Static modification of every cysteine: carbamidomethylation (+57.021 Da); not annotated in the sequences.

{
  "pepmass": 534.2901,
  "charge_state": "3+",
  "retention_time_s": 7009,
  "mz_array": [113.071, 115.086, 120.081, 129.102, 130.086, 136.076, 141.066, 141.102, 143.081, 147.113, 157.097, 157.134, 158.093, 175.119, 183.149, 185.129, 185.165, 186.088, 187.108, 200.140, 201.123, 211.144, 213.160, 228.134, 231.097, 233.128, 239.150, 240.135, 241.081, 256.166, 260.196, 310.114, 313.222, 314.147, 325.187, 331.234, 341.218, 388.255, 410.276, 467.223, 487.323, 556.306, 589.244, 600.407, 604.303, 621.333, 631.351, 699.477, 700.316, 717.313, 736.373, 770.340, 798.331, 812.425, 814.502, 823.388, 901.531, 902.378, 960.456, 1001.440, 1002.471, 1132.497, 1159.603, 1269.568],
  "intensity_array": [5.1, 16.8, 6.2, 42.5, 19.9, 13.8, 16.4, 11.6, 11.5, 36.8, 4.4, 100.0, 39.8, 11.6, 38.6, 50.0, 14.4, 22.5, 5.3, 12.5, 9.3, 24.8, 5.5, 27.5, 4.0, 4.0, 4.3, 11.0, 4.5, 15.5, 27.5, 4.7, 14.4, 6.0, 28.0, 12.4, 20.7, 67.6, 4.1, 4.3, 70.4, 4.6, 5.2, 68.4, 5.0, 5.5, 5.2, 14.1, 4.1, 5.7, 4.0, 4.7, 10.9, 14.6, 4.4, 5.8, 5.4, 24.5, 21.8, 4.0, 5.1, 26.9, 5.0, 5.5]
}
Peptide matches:
1. NAQKEESDVLVGAIK: 99%
Mods: none; Bonds covered: 12 of 14; Source protein: Glutamyl-tRNA reductase (hemA, P56125); Residues: 409-423; Taxon: Helicobacter pylori; Observed mass: 1599.848 Da
Fragment matches: y1-H2O = 129.10 | y1-NH3 = 130.09 | y1 = 147.11 | a2 = 158.09 | b2 = 186.09 | internal VGA = 228.13 | y2 = 260.20 | y3-H2O = 313.22 | b3 = 314.15 | y3 = 331.23 | internal LVGA = 341.22 | y4 = 388.26 | y5 = 487.32 | y6 = 600.41 | y7 = 699.48 | b6 = 700.32 | b7-NH3 = 770.34 | y8 = 814.50 | y9 = 901.53 | b8 = 902.38 | b9 = 1001.44 | y11 = 1159.60

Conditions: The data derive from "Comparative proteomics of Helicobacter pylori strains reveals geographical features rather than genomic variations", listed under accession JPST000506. Conditions of this sample: organism: Helicobacter pylori. Protease: trypsin.